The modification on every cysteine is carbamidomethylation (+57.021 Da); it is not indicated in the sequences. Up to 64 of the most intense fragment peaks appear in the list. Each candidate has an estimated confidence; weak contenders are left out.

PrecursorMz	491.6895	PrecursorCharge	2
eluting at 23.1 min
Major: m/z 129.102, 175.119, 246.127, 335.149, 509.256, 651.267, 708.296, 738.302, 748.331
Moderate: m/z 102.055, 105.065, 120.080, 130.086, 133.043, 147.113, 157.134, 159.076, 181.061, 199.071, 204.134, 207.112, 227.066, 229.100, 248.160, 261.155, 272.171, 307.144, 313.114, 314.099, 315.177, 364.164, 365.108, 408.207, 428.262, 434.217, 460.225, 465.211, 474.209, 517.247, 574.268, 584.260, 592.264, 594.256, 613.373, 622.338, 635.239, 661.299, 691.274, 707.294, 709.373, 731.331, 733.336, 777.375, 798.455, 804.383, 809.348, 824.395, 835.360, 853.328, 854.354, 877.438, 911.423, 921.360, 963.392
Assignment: EDSCGVCR
Certainty: confident
Mods: only the fixed ones
Theoretical neutral mass: 981.3644 Da
Precursor mass error: +0.0 ppm
Matched intensity: 25%
Backbone bonds with an ion: 6 of 7
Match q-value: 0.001
Precursor neutral mass: 981.364 Da
Peak assignments: {"651.267": "y5+", "738.302": "y6+", "175.119": "y1+", "335.149": "y2+", "133.043": "imm. C(cam)", "434.217": "y3+", "853.328": "y7+", "227.066": "b2-H2O+", "314.099": "b3-H2O+", "102.055": "a1+", "474.209": "y4-NH3+"}
Another precursor seems to contribute: ASDSITSSSK, charge 2, m/z 491.74; its peaks: y1+ 147.113, b2+ 159.076, y4+ 408.207, y5+ 509.256, y6+ 622.338, y7+ 709.373, y8+ 824.395

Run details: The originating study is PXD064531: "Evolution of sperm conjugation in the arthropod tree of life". For digestion, trypsin was used. The peptides were measured on Orbitrap Fusion Lumos.